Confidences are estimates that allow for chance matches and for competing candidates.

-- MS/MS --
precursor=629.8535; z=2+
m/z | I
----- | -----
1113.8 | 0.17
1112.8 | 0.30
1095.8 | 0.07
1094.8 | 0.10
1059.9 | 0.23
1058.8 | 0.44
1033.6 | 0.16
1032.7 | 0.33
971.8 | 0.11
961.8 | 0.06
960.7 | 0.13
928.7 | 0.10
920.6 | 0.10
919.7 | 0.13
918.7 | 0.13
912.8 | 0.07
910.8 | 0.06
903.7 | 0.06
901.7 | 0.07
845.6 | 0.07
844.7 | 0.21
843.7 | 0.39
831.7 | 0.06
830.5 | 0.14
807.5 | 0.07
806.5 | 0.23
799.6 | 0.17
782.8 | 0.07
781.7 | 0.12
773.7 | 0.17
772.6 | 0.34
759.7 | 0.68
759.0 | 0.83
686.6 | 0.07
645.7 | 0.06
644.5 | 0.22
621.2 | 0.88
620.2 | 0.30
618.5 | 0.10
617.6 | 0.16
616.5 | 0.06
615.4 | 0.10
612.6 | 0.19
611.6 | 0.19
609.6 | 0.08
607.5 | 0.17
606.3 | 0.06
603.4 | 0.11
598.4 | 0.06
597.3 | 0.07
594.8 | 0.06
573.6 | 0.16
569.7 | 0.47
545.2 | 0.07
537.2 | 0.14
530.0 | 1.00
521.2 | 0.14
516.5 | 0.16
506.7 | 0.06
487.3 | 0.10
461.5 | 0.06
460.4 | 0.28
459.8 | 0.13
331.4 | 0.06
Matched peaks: 331.4 is y3 | 460.4 is y4 | 573.6 is y5 | 644.5 is y6 | 772.6 is y7 | 843.7 is y8 | 971.8 is y9 | 1058.8 is y10 | 530.0 is y10 2+ | 487.3 is b5 | 615.4 is b6 | 686.6 is b7 | 799.6 is b8 | 928.7 is b9 | 1112.8 is b11 | 1094.8 is b11-H2O | 621.2 is p-H2O 2+ | 461.5 is y4 isotope | 645.7 is y6 isotope | 773.7 is y7 isotope | 844.7 is y8 isotope | 1059.9 is y10 isotope | 1113.8 is b11 isotope
Candidates: {"SLSQAQALEALK": "secure"}
Mods: none | Molecular formula: C54H95N15O19 | Theoretical neutral mass: 1257.6929 Da | Precursor mass error: -0.3 ppm | Share of listed intensity explained: 47% | Bonds covered: 9 of 11 | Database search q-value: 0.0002 | Residues the ladder does not order: S1-L2, A10-L11

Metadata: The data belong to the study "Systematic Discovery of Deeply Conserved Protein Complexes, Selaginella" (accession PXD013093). Organism: Selaginella moellendorffii. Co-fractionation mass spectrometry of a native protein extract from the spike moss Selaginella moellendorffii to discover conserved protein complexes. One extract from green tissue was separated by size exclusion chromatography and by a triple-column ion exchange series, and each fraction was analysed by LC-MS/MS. Recorded for this sample: run type: fraction series; material: green tissue; extract: native protein extract, size exclusion chromatography; fraction: SEC fraction 12. Proteins were proteolysed with trypsin. Measurements were performed with Orbitrap Fusion Lumos as the instrument. Fragment masses are of low resolution, good to about 0.5 m/z.